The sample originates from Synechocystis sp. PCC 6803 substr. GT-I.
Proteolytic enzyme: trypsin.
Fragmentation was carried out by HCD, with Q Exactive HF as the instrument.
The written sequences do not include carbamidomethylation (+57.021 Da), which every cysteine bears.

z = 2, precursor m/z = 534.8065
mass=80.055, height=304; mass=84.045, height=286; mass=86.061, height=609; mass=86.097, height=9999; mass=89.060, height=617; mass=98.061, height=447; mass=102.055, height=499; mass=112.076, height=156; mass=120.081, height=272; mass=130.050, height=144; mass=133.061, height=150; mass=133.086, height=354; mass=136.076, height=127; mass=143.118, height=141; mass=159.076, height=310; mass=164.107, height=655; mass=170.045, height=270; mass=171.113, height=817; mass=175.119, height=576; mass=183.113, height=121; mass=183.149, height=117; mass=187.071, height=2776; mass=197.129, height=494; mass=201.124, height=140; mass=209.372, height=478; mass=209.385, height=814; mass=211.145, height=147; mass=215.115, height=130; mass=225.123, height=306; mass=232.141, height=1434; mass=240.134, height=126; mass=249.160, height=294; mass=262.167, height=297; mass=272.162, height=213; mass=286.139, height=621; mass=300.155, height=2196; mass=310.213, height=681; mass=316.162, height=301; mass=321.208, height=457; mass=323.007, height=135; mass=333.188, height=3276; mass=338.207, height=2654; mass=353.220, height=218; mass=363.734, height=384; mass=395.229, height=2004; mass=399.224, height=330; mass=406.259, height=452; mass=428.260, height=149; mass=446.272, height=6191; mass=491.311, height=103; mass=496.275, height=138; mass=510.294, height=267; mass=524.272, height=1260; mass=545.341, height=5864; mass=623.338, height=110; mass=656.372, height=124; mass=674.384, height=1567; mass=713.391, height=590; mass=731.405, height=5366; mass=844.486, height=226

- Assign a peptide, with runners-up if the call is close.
  [-17.0265]-QLLGEVLTGR
Match confidence: 0.99

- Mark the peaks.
  84.05 (a1); 86.10 (immonium L/I); 102.06 (immonium E); 143.12 (internal LG-CO); 159.08 (internal TG); 171.11 (internal LG); 175.12 (y1); 187.07 (internal GE); 197.13 (a2); 215.12 (y2-NH3); 225.12 (b2); 232.14 (y2); 272.16 (internal LTG); 286.14 (internal GEV); 300.16 (internal LGE); 310.21 (a3); 316.16 (y3-NH3); 333.19 (y3); 338.21 (b3); 395.23 (b4); 399.22 (internal LGEV); 428.26 (y4-H2O); 446.27 (y4); 496.28 (a5); 524.27 (b5); 545.34 (y5); 623.34 (b6); 656.37 (y6-H2O); 674.38 (y6); 713.39 (y7-H2O); 731.41 (y7); 844.49 (y8)

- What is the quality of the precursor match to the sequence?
  Against the calculated m/z of 534.8060, the error is +0.9 ppm.